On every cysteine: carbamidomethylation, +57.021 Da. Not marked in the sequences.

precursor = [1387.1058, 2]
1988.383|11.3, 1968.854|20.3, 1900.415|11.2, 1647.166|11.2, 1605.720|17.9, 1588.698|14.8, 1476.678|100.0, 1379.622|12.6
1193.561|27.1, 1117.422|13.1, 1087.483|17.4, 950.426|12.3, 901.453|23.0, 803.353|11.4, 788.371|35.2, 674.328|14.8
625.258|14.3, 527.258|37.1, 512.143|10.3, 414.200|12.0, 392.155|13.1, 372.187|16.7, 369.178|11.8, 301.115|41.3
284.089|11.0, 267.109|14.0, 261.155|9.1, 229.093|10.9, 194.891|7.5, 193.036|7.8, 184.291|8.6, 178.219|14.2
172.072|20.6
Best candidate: GNEINNYSFEEPGEYEINFHENK (99%)
Mods: none | Precursor mass error: +1.1 ppm | Backbone bonds with an ion: 13 of 22 | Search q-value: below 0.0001 | Residues whose order the peaks leave open: G1-N2, N5-Y7, S8-E10, G13-E14, Y15-E16, H20-E21, N22-K23
Interpreted peaks: b2 (172.072), internal-NN (229.093), y2 (261.155), internal-HE (267.109), b3-NH3 (284.089), b3 (301.115), y3-H2O (372.187), internal-NNY (392.155), b4 (414.200), y4 (527.258), b6-NH3 (625.258), y5 (674.328), y6 (788.371), y7 (901.453), y9 (1193.561), y11 (1379.622), y12 (1476.678), y13-NH3 (1588.698), y13 (1605.720), y16 (1968.854)

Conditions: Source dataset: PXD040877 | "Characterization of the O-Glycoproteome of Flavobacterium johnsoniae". Sample: Flavobacterium johnsoniae UW101. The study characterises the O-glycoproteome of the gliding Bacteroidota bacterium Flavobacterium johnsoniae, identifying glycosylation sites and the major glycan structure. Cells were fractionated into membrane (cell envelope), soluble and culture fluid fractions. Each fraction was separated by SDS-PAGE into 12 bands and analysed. Cleavage enzyme: trypsin. These spectra were measured on Orbitrap Fusion Lumos.